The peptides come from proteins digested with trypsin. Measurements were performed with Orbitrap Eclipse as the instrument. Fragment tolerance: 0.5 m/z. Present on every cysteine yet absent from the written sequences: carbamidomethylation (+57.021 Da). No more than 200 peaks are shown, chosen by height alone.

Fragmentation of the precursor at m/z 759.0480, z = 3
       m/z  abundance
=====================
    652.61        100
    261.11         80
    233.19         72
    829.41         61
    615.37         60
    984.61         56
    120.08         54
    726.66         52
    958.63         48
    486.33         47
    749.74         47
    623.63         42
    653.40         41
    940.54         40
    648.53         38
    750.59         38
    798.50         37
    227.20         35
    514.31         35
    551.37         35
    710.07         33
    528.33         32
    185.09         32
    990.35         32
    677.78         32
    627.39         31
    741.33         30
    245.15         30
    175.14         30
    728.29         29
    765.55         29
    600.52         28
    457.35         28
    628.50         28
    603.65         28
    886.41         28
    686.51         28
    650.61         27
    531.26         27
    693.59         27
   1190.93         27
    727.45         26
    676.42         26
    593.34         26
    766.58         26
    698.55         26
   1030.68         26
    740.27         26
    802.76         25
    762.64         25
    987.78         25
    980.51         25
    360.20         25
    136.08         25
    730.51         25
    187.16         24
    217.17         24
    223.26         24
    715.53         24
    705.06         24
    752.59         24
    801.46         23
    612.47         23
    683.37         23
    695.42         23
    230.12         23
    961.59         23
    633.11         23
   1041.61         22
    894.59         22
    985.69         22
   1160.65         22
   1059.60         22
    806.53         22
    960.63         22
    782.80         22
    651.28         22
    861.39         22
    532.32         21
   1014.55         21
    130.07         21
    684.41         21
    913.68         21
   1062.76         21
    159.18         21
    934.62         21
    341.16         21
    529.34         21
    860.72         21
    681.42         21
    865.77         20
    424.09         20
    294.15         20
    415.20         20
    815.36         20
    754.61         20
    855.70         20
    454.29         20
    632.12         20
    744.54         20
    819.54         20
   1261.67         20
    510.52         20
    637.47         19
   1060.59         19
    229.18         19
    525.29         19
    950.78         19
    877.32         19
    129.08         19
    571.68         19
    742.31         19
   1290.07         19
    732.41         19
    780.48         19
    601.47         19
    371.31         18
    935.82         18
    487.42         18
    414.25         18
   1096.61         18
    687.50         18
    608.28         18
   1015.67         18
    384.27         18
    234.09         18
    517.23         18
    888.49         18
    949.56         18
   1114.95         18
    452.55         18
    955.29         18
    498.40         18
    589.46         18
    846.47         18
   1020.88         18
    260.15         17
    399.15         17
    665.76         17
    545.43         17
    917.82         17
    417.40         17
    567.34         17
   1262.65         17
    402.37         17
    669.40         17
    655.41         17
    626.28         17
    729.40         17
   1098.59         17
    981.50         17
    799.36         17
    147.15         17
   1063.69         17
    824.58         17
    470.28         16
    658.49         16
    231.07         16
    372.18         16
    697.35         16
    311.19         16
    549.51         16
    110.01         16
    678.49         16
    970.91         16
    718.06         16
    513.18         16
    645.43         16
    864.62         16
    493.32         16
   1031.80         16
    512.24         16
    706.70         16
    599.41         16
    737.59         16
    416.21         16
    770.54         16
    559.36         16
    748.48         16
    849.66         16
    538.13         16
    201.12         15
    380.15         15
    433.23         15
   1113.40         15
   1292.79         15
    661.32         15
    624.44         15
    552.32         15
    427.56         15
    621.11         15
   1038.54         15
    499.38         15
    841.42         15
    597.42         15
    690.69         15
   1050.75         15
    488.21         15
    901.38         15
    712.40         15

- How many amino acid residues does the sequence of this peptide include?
  20 residues in total.

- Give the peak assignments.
  147.15 -> y1, 294.15 -> y2, 457.35 -> y3, 528.33 -> y4, 615.37 -> y5, 728.29 -> y6, 829.41 -> y7, 1059.60 -> y9, 1160.65 -> y10, 1261.67 -> y11, 695.42 -> y12++, 261.11 -> b2, 360.20 -> b3, 417.40 -> b4, 531.26 -> b5, 886.41 -> b8, 1014.55 -> b9, 233.19 -> a2, 958.63 -> y8 or y17++, 120.08 -> Imm-F, 136.08 -> Imm-Y, 729.40 -> y6 isotope, 1262.65 -> y11 isotope

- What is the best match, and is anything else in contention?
  IFVGNLNQQTTTETLSAYM(ox)K (99%)

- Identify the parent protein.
  RNA recognition motif-containing protein (TGME49_310050, S8EV21), residues 97 to 116.

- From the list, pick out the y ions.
  y1, y2, y3, y4, y5, y6, y7, y9, y10, y11 and y12.

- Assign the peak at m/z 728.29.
  m/z 728.29, ion y6, the last 6 residues (LSAYMK), charge 1+.